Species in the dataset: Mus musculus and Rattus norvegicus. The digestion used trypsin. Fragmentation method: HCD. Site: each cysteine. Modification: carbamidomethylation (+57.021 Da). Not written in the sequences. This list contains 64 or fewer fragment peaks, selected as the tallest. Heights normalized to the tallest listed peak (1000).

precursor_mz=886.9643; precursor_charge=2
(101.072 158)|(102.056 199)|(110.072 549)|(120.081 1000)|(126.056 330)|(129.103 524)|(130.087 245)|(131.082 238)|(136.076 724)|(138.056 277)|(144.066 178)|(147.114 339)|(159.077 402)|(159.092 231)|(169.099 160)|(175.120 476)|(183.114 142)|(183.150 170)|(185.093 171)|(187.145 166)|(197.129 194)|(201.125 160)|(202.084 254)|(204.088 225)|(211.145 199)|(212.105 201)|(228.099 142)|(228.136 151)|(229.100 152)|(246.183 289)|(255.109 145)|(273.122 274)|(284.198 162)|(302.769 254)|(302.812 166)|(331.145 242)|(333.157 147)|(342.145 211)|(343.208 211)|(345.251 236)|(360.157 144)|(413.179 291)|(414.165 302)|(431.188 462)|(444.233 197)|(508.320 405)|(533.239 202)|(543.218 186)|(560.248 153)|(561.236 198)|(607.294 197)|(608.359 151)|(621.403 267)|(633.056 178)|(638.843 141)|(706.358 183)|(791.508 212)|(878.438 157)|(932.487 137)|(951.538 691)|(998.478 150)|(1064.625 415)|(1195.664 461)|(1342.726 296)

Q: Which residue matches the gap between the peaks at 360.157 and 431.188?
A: For a gap of 71.031, the match is alanine (A), with residue mass 71.037.

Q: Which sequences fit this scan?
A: SASNAFMICGILYVVK
Chance of being right: 0.99

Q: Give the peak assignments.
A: F immonium = 120.081, y1-H2O+ = 129.103, y1-NH3+ = 130.087, a2+ = 131.082, Y immonium = 136.076, y1+ = 147.114, b2+ = 159.077, SN internal = 202.084, b3-H2O+ = 228.099, y2+ = 246.183, ASN-H2O internal = 255.109, ASN internal = 273.122, GIL internal = 284.198, ICG internal = 331.145, NAF internal = 333.157, b4-H2O+ = 342.145, y3+ = 345.251, b4+ = 360.157, b5-H2O+ = 413.179, b5-NH3+ = 414.165, b5+ = 431.188, ICGI internal = 444.233, y4+ = 508.320, b6-H2O+ = 560.248, b6-NH3+ = 561.236, y5+ = 621.403, y7+ = 791.508, y8+ = 951.538, y9+ = 1064.625, y10+ = 1195.664, y11+ = 1342.726

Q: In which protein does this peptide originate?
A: Adhesion G protein-coupled receptor L3 (Adgrl3, Q80TS3, Mus musculus), residues 377 to 392 (not unique: other genes encoding it, 2).

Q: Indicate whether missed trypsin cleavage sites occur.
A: The peptide contains none.